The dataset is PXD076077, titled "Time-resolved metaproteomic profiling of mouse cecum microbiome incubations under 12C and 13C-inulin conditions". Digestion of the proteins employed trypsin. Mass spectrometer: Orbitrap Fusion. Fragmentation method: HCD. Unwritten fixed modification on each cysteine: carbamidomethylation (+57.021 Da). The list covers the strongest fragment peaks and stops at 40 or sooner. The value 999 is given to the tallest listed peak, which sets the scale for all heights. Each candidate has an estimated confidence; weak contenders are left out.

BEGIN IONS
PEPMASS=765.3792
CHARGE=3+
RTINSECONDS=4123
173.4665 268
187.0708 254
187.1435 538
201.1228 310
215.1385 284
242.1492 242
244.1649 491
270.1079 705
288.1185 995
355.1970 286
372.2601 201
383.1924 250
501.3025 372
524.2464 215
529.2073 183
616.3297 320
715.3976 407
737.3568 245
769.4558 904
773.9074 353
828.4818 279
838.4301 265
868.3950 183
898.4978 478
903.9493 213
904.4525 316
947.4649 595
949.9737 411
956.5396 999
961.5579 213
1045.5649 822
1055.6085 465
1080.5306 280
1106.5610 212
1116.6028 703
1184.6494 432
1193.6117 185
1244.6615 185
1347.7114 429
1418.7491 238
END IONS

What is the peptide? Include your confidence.
#1 ADTLSMEGAAYEVGAIVDEKPK	very high

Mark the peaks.
244.1649 is y2, 372.2601 is y3, 501.3025 is y4, 616.3297 is y5, 715.3976 is y6, 828.4818 is y7, 956.5396 is y9, 1055.6085 is y10, 1184.6494 is y11, 1347.7114 is y12, 1418.7491 is y13, 773.9074 is y15++, 838.4301 is y16++, 903.9493 is y17++, 947.4649 is y18++, 187.0708 is b2, 288.1185 is b3, 242.1492 is y4-H2O++, 270.1079 is b3-H2O, 383.1924 is b4-H2O, 187.1435 is int(TL-CO), 201.1228 is int(LS), 215.1385 is int(TL), 355.1970 is int(EKP), 904.4525 is y17++ isotope
Probably co-isolated: LGIQAFEPVLVEGR (2+, m/z 764.43): 769.4558 is y7, 898.4978 is y8, 1045.5649 is y9, 1116.6028 is y10, 1244.6615 is y11